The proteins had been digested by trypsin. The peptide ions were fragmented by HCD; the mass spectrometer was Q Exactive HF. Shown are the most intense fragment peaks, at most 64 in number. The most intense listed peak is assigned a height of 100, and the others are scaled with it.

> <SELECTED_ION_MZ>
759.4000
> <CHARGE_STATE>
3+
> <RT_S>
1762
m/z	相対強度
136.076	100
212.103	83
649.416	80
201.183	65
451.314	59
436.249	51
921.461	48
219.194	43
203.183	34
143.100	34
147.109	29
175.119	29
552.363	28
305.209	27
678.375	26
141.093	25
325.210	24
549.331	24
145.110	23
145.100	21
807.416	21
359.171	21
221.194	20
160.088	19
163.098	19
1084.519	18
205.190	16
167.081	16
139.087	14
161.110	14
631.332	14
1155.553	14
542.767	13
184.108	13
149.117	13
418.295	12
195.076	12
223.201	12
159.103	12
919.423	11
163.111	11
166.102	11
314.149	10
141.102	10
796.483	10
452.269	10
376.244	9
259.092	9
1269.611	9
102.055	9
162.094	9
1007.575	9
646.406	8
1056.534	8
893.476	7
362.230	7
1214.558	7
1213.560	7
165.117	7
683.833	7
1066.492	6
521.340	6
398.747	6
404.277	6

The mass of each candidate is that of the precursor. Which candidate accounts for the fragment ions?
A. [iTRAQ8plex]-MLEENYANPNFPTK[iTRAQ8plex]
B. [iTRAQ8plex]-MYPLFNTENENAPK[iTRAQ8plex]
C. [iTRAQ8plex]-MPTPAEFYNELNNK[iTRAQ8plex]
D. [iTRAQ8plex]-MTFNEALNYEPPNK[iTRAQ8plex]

Option: A; peptide: [iTRAQ8plex]-MLEENYANPNFPTK[iTRAQ8plex]. How many b and y ions match? 15 for A, 2 for B, 2 for C and 2 for D.

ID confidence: near certain, 99%
Identified fragments: y1 at 451.314, y2 at 552.363, y3 at 649.416, y3^2 at 325.210, y4 at 796.483, y4^2 at 398.747, y6 at 1007.575, b1 at 436.249, b2 at 549.331, b3 at 678.375, b4 at 807.416, b5 at 921.461, b6 at 1084.519, b7 at 1155.553, b8 at 1269.611, a2 at 521.340, int(PNF) at 359.171, imm E at 102.055, imm Y at 136.076, tag ion at 305.209